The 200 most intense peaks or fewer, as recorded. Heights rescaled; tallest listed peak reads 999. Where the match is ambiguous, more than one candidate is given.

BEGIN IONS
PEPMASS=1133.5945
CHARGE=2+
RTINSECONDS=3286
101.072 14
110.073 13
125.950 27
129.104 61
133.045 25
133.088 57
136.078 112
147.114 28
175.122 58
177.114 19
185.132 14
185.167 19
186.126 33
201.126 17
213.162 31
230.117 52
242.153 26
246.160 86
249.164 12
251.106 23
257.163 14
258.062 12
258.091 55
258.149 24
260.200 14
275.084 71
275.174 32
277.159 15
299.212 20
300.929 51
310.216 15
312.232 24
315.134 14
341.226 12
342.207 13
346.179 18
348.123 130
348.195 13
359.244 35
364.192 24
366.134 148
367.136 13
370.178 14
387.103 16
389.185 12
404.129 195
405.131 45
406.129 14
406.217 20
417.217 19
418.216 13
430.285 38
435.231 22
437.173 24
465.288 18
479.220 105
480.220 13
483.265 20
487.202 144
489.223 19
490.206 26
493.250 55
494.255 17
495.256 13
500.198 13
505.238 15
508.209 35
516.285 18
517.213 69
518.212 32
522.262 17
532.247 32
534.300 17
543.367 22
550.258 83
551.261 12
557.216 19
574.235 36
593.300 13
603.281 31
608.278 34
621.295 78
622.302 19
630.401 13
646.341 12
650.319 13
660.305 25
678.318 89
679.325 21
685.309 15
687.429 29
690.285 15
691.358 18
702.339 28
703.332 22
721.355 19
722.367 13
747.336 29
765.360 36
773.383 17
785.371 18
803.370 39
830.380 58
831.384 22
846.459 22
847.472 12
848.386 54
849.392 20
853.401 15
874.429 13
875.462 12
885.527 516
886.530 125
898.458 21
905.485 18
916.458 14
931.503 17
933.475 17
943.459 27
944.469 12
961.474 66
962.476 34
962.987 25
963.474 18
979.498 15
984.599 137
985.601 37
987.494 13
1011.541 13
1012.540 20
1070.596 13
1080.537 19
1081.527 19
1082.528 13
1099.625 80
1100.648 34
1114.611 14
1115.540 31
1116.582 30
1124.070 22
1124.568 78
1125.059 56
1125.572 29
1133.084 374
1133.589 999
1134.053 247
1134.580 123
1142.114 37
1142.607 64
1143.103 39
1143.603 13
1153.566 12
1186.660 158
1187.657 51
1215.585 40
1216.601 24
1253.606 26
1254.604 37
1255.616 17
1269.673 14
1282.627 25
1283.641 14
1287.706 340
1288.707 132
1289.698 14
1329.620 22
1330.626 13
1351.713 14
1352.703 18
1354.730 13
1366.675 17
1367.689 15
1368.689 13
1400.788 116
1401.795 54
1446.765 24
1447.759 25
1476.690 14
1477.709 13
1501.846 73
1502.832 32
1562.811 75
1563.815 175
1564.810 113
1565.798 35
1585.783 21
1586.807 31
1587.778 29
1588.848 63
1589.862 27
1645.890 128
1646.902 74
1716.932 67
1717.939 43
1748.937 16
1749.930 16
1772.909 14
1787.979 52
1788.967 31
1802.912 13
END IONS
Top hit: DSYIAAGSTITSDVPTGSLAIAR
Match probability: 0.99
Other candidates: n/a
Modified residues: none
Calculated monoisotopic mass: 2265.1489 Da
Error: +11.3 ppm
Matched intensity: 41%
From protein: Bifunctional protein GlmU (glmU, A0AAW9JRB1)
Location: 418-440
Assignments:
immonium Y: 136.078
y1: 175.122
internal-IA: 185.132
internal-SL: 201.126
y2: 246.160
internal-YI-CO: 249.164
internal-SY: 251.106
internal-GSL: 258.149
internal-YI: 277.159
internal-SYI-H2O: 346.179
b3-H2O: 348.123
internal-YIA: 348.195
y3: 359.244
internal-SYI: 364.192
b3: 366.134
b3 13C: 367.136
y4: 430.285
internal-SYIA: 435.231
b4: 479.220
b4 13C: 480.220
a5: 522.262
b5-H2O: 532.247
y5: 543.367
b5: 550.258
b5 13C: 551.261
a6: 593.300
b6-H2O: 603.281
b6: 621.295
b6 13C: 622.302
y6: 630.401
a7: 650.319
b7-H2O: 660.305
b7: 678.318
b7 13C: 679.325
y7: 687.429
b8-H2O: 747.336
b8: 765.360
b9-H2O: 848.386
b9-H2O 13C: 849.392
y9: 885.527
y9 13C: 886.530
b10-H2O: 961.474
b10-H2O 13C: 962.476
b10-H2O 13C2: 963.474
b10: 979.498
y10: 984.599
y10 13C: 985.601
b11: 1080.537
y11: 1099.625
y12: 1186.660
y12 13C: 1187.657
y13: 1287.706
y13 13C: 1288.707
y14: 1400.788
y14 13C: 1401.795
y15: 1501.846
y17: 1645.890
y17 13C: 1646.902
y18: 1716.932
y18 13C: 1717.939
y19: 1787.979

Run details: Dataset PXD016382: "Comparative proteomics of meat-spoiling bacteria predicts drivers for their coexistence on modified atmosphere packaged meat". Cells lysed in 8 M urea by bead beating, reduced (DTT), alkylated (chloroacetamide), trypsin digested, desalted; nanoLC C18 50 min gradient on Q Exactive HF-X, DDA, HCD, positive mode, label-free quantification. Experimental condition: material: bacterial cells; medium: meat simulation medium; time: exponential growth phase. Protease used: trypsin. Data were collected with HCD fragmentation on Q Exactive HF-X.